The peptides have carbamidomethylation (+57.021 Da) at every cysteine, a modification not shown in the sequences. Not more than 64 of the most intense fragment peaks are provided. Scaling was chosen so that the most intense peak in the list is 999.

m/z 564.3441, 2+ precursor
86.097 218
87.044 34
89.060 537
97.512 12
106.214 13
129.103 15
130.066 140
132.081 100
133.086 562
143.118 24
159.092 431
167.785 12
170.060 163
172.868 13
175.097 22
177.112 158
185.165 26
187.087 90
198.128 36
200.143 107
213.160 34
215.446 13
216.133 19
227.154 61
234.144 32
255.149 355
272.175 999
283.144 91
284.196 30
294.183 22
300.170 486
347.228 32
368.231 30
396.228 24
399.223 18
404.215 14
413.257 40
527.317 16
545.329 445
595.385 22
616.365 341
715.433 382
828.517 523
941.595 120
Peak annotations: 234.144: y2 +SK, 347.228: y3 +L, 545.329: y5 +PT, 616.365: y6 +A, 715.433: y7 +V, 828.517: y8 +L, 941.595: y9 +L, 300.170: b2 +WL, 413.257: b3 +L, 129.103: y1-H2O, 216.133: y2-H2O, 527.317: y5-H2O, 272.175: a2, 185.165: int. LV-CO, 213.160: int. LV, 284.196: int. LVA, 399.223: int. PTLS, 86.097: Imm-L/I, 159.092: Imm-W
Likeliest peptide: WLLVAPTLSK
Confidence: firm
Modified residues: none; Calculated monoisotopic mass: 1126.6750 Da; Cleavages seen: 7 of 9; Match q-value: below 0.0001; Species: Nitrososphaera viennensis; Observed mass: 1126.674 Da; Order taken from the database: P6-T7, S9-K10

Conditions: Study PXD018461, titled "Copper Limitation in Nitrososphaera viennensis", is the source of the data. Sample origin: Nitrososphaera viennensis EN76. Recorded for this sample: strain: EN76; material: cells; treatment: copper limitation (TETA chelator); time: 13 days; extract: TRIzol protein extract. The protein sample was treated with trypsin for digestion. Mass spectrometer used: Q Exactive Plus. Where isotope peaks gave a fragment's charge, it was converted to its singly charged m/z.